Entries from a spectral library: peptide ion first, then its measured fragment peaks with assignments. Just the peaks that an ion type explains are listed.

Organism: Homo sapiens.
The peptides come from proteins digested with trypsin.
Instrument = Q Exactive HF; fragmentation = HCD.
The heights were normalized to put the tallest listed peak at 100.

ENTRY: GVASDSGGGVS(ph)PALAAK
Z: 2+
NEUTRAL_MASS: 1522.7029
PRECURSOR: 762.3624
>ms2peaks
129.103,94 a2
147.113,51 y1
157.098,92 b2
159.077,22 internal AS
169.098,33 internal PA
185.129,49 internal AL
201.124,20 y2-NH3
218.151,70 y2
228.135,68 b3
256.093,31 internal ASD-H2O
274.105,29 internal ASD
289.188,71 y3
315.167,31 b4
402.273,28 y4
430.194,21 b5
570.364,100 y6
631.270,22 b8
639.384,31 y7-H3PO4
737.362,33 y7
738.451,28 y8-H3PO4
769.347,20 b10-H2O
852.496,46 y10-H3PO4
893.449,32 y9
909.516,68 y11-H3PO4
950.473,42 y10
996.549,52 y12-H3PO4
1007.494,84 y11
1094.525,58 y12
1111.578,26 y13-H3PO4
1198.608,32 y14-H3PO4
1209.553,27 y13
1269.644,32 y15-H3PO4
1296.587,53 y14
Probability: 0.99